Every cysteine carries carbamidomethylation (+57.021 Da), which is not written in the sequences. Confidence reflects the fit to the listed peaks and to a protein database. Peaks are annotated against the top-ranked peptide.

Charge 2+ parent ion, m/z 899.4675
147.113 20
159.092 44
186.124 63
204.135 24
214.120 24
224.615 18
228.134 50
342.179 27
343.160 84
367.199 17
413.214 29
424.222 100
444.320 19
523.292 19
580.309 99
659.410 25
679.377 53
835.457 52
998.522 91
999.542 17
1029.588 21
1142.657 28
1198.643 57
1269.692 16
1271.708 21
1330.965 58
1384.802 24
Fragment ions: 147.113 y1+, 204.135 y2+, 367.199 y3+, 424.222 y4+, 523.292 y5+, 580.309 y6+, 679.377 y7+, 835.457 y9+, 998.522 y10+, 1198.643 y12+, 1269.692 y13+, 228.134 b2+, 343.160 b3+, 186.124 y2-H2O+, 214.120 int GVG, 159.092 imm(W)
Putative peptide: LNDWASIYGVVGVGYGK
Confidence: confident, 99%
Modifications: none
Chemical formula: C84H124N20O24
Bonds covered: 13 of 16
Measured neutral mass: 1796.920 Da
Residues whose order the peaks leave open: L1-N2, S6-I7, G9-V10

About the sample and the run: Enzyme used for proteolysis: trypsin. Fragmentation method: HCD.